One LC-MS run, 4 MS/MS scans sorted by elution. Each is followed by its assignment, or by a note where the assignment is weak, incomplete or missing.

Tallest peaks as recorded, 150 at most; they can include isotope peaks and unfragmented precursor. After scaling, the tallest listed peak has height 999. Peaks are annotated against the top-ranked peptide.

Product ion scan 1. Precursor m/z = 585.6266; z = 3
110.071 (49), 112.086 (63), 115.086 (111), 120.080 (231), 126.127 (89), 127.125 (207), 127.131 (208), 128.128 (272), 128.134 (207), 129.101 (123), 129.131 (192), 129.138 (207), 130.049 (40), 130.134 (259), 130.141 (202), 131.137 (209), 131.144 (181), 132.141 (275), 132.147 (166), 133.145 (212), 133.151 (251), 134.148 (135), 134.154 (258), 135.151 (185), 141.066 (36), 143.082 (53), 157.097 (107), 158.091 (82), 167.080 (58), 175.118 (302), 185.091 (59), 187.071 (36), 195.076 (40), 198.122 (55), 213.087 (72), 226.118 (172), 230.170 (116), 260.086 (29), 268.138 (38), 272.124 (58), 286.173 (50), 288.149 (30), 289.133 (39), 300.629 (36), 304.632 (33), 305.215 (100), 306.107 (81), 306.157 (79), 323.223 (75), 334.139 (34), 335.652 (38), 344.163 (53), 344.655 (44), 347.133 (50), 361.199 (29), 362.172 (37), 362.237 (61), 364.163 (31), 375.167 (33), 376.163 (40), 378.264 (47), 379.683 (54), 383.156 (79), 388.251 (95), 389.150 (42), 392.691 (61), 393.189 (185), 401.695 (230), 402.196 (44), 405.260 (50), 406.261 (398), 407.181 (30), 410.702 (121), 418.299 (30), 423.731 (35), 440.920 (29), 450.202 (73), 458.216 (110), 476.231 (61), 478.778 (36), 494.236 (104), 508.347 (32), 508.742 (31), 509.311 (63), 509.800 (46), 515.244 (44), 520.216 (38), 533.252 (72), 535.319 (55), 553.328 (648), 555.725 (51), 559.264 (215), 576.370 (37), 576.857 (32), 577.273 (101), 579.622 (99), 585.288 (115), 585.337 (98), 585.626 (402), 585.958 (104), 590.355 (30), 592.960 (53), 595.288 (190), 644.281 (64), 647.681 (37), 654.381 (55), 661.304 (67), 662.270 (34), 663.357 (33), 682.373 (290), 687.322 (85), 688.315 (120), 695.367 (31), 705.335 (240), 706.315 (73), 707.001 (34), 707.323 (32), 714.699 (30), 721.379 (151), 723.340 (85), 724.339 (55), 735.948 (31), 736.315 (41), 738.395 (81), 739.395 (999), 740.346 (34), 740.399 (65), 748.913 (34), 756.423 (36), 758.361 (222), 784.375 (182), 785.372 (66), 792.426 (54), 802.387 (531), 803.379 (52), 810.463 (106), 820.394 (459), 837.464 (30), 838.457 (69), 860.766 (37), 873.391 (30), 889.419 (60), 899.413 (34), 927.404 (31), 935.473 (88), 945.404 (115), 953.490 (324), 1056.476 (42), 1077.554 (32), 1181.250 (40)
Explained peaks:
| m/z | ion |
|---|---|
| 175.118 | y1+ |
| 306.157 | y2+ |
| 393.189 | y3+ |
| 494.236 | y4+ |
| 577.273 | y5+ |
| 705.335 | y6+ |
| 802.387 | y7+ |
| 401.695 | y7++ |
| 508.742 | y9++ |
| 406.261 | b1+ |
| 553.328 | b2+ |
| 682.373 | b3+ |
| 739.395 | b4+ |
| 838.457 | b5+ |
| 953.490 | b6+ |
| 158.091 | y1-NH3+ |
| 288.149 | y2-H2O+ |
| 289.133 | y2-NH3+ |
| 376.163 | y3-NH3+ |
| 476.231 | y4-H2O+ |
| 559.264 | y5-H2O+ |
| 687.322 | y6-H2O+ |
| 688.315 | y6-NH3+ |
| 344.163 | y6-H2O++ |
| 344.655 | y6-NH3++ |
| 784.375 | y7-H2O+ |
| 392.691 | y7-H2O++ |
| 450.202 | y8-H2O++ |
| 1056.476 | y10-NH3+ |
| 535.319 | b2-H2O+ |
| 721.379 | b4-H2O+ |
| 935.473 | b6-H2O+ |
| 378.264 | a1+ |
| 654.381 | a3+ |
| 810.463 | a5+ |
| 579.622 | precursor-H2O+++ |
| 585.626 | precursor+++ |
| 129.101 | GV-CO internal |
| 157.097 | GV internal |
| 167.080 | T[Dehydrated]T-H2O internal |
| 185.091 | T[Dehydrated]T internal |
| 187.071 | EG internal |
| 198.122 | PQ-CO internal |
| 213.087 | DP internal |
| 226.118 | PQ internal |
| 272.124 | GVD internal |
| 334.139 | FEG internal |
| 112.086 | Imm-R-NH3 |
| 120.080 | Imm-F |
| 305.215 | intact tag |
| 126.127 | reporter ion |
| 127.125 | reporter ion |
| 127.131 | reporter ion |
| 128.128 | reporter ion |
| 128.134 | reporter ion |
| 129.131 | reporter ion |
| 129.138 | reporter ion |
| 130.134 | reporter ion |
| 130.141 | reporter ion |
| 131.137 | reporter ion |
| 131.144 | reporter ion |
| 132.141 | reporter ion |
| 132.147 | reporter ion |
| 133.145 | reporter ion |
| 133.151 | reporter ion |
| 134.148 | reporter ion |
| 134.154 | reporter ion |
| 135.151 | reporter ion |
| 402.196 | y7++ M+1 |
| 585.958 | precursor+++ M+1 |
| 740.399 | b4+ M+1 |
| 785.372 | y7-H2O+ M+1 |
Rank 1: [TMTpro]-TFEGVDPQT[Dehydrated]TSMR (prob. 35%); alternatively [TMTpro]-TFEGVDPQTT[Dehydrated]SMR (prob. 25%); alternatively [TMTpro]-TFEGVD[Dehydrated]PQTTSMR (prob. 25%); alternatively none of these (prob. 15%)
The doubt is over which residue is modified.

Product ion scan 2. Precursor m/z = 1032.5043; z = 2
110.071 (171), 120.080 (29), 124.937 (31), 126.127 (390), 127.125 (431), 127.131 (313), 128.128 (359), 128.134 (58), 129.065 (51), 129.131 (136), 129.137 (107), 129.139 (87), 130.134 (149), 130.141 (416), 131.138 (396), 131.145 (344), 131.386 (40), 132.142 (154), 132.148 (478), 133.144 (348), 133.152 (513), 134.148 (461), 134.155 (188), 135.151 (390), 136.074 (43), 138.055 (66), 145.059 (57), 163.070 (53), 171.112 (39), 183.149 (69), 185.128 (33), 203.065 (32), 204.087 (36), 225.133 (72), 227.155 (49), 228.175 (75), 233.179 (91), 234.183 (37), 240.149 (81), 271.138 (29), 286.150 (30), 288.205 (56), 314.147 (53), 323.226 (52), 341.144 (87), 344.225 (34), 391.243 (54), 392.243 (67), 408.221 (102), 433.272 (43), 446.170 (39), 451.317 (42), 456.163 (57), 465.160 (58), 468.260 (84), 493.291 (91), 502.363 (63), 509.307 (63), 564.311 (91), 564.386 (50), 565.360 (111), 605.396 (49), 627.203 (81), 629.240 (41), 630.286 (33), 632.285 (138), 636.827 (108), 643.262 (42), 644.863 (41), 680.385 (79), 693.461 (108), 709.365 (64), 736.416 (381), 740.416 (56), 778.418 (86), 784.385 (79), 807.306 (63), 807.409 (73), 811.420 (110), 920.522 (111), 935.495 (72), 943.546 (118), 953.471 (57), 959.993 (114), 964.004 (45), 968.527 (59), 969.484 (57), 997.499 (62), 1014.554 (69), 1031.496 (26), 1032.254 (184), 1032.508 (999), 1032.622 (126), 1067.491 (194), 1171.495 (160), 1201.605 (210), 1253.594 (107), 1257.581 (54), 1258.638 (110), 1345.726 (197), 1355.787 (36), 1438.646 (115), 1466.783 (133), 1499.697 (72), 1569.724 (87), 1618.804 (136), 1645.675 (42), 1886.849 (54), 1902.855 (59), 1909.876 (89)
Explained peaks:
| m/z | ion |
|---|---|
| 451.317 | y1+ |
| 565.360 | y2+ |
| 680.385 | y3+ |
| 811.420 | y4+ |
| 997.499 | y5+ |
| 1257.581 | y7+ |
| 392.243 | b1+ |
| 493.291 | b2+ |
| 807.409 | b5+ |
| 1067.491 | b7+ |
| 126.127 | reporter ion |
| 127.125 | reporter ion |
| 127.131 | reporter ion |
| 128.128 | reporter ion |
| 128.134 | reporter ion |
| 129.131 | reporter ion |
| 129.137 | reporter ion |
| 129.139 | reporter ion |
| 130.134 | reporter ion |
| 130.141 | reporter ion |
| 131.138 | reporter ion |
| 131.145 | reporter ion |
| 132.142 | reporter ion |
| 132.148 | reporter ion |
| 133.144 | reporter ion |
| 133.152 | reporter ion |
| 134.148 | reporter ion |
| 134.155 | reporter ion |
| 135.151 | reporter ion |
Rank 1: [TMTpro]-STNEAMEWMN[Deamidated]NK[TMTpro] (prob. 85%); alternatively none of these (prob. 15%)
Modified residues: a TMTpro tag on the N-terminus, deamidation on N10 and a TMTpro tag on K12; Residues whose order the peaks leave open: N3-A5, M6-E7

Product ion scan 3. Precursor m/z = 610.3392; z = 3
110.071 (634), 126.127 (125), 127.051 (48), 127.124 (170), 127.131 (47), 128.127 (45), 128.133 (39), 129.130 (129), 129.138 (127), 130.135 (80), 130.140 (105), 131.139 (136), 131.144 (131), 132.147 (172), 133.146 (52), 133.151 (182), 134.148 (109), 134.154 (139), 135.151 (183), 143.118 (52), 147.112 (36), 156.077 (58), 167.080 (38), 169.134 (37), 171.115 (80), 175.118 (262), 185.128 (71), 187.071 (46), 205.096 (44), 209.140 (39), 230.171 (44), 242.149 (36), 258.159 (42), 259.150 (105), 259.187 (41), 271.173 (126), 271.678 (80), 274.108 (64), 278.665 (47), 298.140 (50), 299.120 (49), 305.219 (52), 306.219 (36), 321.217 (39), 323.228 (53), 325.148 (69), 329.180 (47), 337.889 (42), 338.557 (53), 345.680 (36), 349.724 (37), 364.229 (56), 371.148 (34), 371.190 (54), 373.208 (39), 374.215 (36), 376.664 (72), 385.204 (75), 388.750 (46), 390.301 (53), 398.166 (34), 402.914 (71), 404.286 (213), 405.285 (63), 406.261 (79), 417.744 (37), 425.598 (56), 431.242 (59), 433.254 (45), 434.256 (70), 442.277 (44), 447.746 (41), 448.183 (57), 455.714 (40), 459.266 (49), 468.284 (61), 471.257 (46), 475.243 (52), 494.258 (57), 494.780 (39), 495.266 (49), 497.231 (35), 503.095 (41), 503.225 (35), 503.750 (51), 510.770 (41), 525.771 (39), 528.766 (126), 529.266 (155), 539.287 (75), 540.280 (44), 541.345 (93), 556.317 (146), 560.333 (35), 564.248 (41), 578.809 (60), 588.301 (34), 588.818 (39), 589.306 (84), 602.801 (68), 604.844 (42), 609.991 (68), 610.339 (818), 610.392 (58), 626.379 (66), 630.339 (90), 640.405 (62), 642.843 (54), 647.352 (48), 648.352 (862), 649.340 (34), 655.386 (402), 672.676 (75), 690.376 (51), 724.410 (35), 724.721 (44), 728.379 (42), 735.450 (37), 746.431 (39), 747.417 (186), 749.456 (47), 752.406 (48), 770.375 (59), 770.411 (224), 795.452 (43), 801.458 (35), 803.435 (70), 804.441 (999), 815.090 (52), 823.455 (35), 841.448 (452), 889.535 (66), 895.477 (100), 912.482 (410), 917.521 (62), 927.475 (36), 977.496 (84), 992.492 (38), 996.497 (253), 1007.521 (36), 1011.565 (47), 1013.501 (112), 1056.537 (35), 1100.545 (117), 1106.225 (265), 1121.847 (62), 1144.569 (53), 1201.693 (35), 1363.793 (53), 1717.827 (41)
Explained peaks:
| m/z | ion |
|---|---|
| 175.118 | y1+ |
| 556.317 | y5+ |
| 278.665 | y5++ |
| 655.386 | y6+ |
| 770.411 | y7+ |
| 841.448 | y8+ |
| 912.482 | y9+ |
| 434.256 | b1+ |
| 648.352 | b3+ |
| 747.417 | b4+ |
| 804.441 | b5+ |
| 917.521 | b6+ |
| 539.287 | y5-NH3+ |
| 752.406 | y7-H2O+ |
| 447.746 | y9-H2O++ |
| 630.339 | b3-H2O+ |
| 406.261 | a1+ |
| 610.339 | precursor+++ |
| 185.128 | LA internal |
| 187.071 | AD internal |
| 242.149 | LQ internal |
| 371.190 | VDVG internal |
| 385.204 | DVGL internal |
| 126.127 | reporter ion |
| 127.124 | reporter ion |
| 127.131 | reporter ion |
| 128.127 | reporter ion |
| 128.133 | reporter ion |
| 129.130 | reporter ion |
| 129.138 | reporter ion |
| 130.135 | reporter ion |
| 130.140 | reporter ion |
| 131.139 | reporter ion |
| 131.144 | reporter ion |
| 132.147 | reporter ion |
| 133.146 | reporter ion |
| 133.151 | reporter ion |
| 134.148 | reporter ion |
| 134.154 | reporter ion |
| 135.151 | reporter ion |
Rank 1: [TMTpro]-EVDVGLAADVGT[Dehydrated]LQR (prob. 85%); alternatively none of these (prob. 15%)
Modified residues: a TMTpro tag on the N-terminus and dehydration on T12; Residues whose order the peaks leave open: V2-D3, G11-Q14

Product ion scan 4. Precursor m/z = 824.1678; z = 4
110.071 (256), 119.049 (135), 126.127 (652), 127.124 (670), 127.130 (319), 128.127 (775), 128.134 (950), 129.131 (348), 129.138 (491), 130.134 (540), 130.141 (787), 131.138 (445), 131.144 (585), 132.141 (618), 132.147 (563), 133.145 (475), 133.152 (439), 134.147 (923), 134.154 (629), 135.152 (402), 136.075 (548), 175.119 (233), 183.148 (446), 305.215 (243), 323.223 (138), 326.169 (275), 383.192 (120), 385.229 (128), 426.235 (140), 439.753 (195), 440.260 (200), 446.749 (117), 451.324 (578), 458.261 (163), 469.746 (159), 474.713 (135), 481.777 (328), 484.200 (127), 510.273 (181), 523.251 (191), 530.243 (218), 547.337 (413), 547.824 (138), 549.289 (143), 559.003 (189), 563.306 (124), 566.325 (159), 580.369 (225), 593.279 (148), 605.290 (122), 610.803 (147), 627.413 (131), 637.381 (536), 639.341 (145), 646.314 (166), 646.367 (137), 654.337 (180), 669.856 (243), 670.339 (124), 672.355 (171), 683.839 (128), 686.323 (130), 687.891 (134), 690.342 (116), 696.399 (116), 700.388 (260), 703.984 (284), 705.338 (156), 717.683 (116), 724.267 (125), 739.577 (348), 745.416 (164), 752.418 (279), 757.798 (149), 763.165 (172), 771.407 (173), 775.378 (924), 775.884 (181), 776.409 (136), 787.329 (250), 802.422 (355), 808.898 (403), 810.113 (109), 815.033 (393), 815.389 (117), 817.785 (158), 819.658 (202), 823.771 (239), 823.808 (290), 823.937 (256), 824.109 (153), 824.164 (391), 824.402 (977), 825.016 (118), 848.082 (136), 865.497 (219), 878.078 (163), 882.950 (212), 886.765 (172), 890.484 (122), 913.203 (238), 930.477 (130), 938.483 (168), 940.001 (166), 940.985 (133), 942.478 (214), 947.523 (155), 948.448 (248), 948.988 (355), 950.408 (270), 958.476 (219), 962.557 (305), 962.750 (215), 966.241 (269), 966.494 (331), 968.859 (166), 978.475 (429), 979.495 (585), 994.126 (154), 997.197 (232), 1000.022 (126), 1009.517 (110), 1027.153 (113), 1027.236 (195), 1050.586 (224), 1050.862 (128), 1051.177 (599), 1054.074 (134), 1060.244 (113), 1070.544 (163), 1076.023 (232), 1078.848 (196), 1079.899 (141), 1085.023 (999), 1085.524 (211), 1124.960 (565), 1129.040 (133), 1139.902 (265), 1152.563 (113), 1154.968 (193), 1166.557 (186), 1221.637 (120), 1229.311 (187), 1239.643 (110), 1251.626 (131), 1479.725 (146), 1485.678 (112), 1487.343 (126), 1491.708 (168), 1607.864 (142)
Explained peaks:
| m/z | ion |
|---|---|
| 451.324 | y1+ |
| 580.369 | y2+ |
| 637.381 | y3+ |
| 752.418 | y4+ |
| 865.497 | y5+ |
| 962.557 | y6+ |
| 481.777 | y6++ |
| 563.306 | y7++ |
| 566.325 | b2+ |
| 966.494 | b6+ |
| 775.378 | b11++ |
| 1085.023 | b17++ |
| 1166.557 | b18++ |
| 549.289 | b2-NH3+ |
| 815.389 | b12-NH3++ |
| 1076.023 | b17-H2O++ |
| 819.658 | precursor-H2O++++ |
| 326.169 | PLD internal |
| 383.192 | PLDG internal |
| 523.251 | PPNVD internal |
| 136.075 | Imm-Y |
| 305.215 | intact tag |
| 126.127 | reporter ion |
| 127.124 | reporter ion |
| 127.130 | reporter ion |
| 128.127 | reporter ion |
| 128.134 | reporter ion |
| 129.131 | reporter ion |
| 129.138 | reporter ion |
| 130.134 | reporter ion |
| 130.141 | reporter ion |
| 131.138 | reporter ion |
| 131.144 | reporter ion |
| 132.141 | reporter ion |
| 132.147 | reporter ion |
| 133.145 | reporter ion |
| 133.152 | reporter ion |
| 134.147 | reporter ion |
| 134.154 | reporter ion |
| 135.152 | reporter ion |
| 775.884 | b11++ M+1 |
| 1085.524 | b17++ M+1 |
Rank 1: [TMTpro]-FNIDGN[Deamidated]NERPSPPPNVDYPLDGEK[TMTpro] (prob. 80%); alternatively [TMTpro]-FNIDGNN[Deamidated]ERPSPPPNVDYPLDGEK[TMTpro] (prob. 5%); alternatively none of these (prob. 15%)
The doubt is over which residue is modified.

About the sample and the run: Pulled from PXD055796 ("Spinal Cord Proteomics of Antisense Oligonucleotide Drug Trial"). Organism: Homo sapiens. The sample: run type: fraction series; material: spinal cord tissue; extract: high-pH reversed-phase peptide fraction; fraction: 60. The digest was prepared with trypsin. Precursors were fragmented using HCD; instrument: Orbitrap Astral.